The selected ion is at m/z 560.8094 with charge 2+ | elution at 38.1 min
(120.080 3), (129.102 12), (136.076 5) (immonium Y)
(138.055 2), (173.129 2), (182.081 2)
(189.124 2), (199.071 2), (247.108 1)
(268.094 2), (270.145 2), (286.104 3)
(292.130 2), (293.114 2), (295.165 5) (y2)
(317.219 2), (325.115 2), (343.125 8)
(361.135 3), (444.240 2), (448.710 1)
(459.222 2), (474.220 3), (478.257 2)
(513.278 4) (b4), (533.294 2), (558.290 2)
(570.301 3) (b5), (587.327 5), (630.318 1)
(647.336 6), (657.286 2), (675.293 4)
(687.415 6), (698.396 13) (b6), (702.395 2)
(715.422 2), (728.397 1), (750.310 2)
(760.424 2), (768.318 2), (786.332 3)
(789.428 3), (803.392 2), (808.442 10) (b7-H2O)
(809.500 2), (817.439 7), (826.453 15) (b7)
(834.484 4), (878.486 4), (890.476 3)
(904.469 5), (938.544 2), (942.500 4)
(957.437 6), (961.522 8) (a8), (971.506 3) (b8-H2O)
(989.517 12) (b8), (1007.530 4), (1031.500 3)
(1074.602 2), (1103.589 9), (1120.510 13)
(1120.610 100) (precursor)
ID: RNIEGKQYL
Confidence: 99%
Calculated mass: 1119.6037 Da; Precursor mass error: +0.5 ppm; Matched intensity: 51%; Bonds covered: 5 of 8; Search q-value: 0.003; Protein match: Interferon regulatory factor 2 (IRF2, P14316); Species: Homo sapiens; Order not fixed by the main ion series: R1-E4

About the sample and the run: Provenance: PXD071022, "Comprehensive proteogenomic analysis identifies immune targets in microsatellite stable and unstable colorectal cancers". The analysed material came from Homo sapiens. The sample: material: primary tumor tissue (colon); clinical group: colorectal adenocarcinoma; extract: HLA class I peptides (W6/32 immunoprecipitation). The peptides went into the measurement without being digested by a protease. MS used: Orbitrap Ascend.